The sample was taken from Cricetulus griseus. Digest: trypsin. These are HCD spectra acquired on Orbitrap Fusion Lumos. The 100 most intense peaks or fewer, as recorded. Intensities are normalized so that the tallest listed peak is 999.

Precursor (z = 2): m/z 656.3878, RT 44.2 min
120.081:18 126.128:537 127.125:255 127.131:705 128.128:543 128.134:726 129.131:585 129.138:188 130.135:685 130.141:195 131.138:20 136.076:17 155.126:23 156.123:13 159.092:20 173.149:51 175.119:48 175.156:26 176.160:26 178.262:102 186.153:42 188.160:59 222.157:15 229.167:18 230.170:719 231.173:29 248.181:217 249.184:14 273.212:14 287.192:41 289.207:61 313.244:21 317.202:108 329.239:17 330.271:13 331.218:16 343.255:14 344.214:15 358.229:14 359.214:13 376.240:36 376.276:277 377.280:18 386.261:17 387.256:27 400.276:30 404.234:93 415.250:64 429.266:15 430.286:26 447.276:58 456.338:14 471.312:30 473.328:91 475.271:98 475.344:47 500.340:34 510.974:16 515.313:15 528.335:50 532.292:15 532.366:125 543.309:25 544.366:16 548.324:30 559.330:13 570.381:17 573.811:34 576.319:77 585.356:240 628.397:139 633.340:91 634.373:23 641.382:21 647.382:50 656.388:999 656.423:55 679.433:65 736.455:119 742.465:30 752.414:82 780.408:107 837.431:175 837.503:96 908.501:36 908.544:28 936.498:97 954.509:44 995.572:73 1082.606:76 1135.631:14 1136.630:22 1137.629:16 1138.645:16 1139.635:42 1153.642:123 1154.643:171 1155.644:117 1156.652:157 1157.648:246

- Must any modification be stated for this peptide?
  Yes. The peptide carries the following: a TMT 6/10/11-plex tag on the N-terminus and a TMT 6/10/11-plex tag on K9.

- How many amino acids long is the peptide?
  It contains 9 residues.

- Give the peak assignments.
  120.081 (F immonium), 126.128 (reporter ion), 127.125 (reporter ion), 127.131 (reporter ion), 128.128 (reporter ion), 128.134 (reporter ion), 129.131 (reporter ion), 129.138 (reporter ion), 130.135 (reporter ion), 130.141 (reporter ion), 131.138 (reporter ion), 230.170 (whole tag), 231.173 (whole tag M+1), 289.207 (a1), 317.202 (b1), 376.240 (a2), 376.276 (y1), 377.280 (y1 M+1), 404.234 (b2), 447.276 (a3), 475.271 (b3), 475.344 (y2), 532.366 (y3), 548.324 (a4), 576.319 (b4), 633.340 (b5), 647.382 (precursor-H2O(2+)), 656.388 (precursor(2+)), 679.433 (y4), 736.455 (y5), 752.414 (a6), 780.408 (b6), 837.431 (b7), 837.503 (y6), 908.501 (a8), 908.544 (y7), 936.498 (b8), 995.572 (y8)

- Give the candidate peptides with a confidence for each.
  [TMT6plex]-SSATGFGVK[TMT6plex], probability 99%

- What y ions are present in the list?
  y1, y2, y3, y4, y5, y6, y7 and y8.

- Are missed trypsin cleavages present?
  No missed cleavages.